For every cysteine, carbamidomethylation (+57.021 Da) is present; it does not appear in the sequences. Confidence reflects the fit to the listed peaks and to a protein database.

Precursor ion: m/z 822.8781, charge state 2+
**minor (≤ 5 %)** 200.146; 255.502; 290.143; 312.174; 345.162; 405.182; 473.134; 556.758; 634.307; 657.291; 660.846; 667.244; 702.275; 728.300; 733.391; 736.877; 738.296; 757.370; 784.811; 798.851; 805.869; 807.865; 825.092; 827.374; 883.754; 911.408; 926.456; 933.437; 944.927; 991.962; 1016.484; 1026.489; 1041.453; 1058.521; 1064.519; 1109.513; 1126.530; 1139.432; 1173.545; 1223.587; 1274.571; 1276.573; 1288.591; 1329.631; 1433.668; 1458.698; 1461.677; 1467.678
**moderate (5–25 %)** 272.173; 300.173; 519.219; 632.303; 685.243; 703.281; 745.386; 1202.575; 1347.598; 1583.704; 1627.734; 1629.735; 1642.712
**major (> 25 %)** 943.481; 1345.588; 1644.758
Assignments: 272.173 a2, 290.143 y2, 300.173 b2, 519.219 y4, 632.303 y5, 702.275 b6, 745.386 y6, 926.456 y8-NH3, 943.481 y8, 1058.521 y9, 1126.530 b10, 1173.545 y10, 1345.588 y12, 1458.698 y13, 1644.758 prec
Rank 1: WIGDDDPTLINDDR [very strong, 99%]
PTMs: none
Precursor error: -0.7 ppm
Explained intensity: 56%
Bond coverage: 9 of 13
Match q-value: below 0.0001
Protein: site-specific DNA-methyltransferase (adenine-specific) (Fjoh_4393, A5FBM8)
Residues: 307-320
Taxon: Flavobacterium johnsoniae
Observed mass: 1643.742 Da

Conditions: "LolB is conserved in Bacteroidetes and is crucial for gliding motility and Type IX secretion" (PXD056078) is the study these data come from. In terms of species, the sample is from Flavobacterium johnsoniae. The enzyme used for digestion was trypsin. These spectra were measured on timsTOF Pro.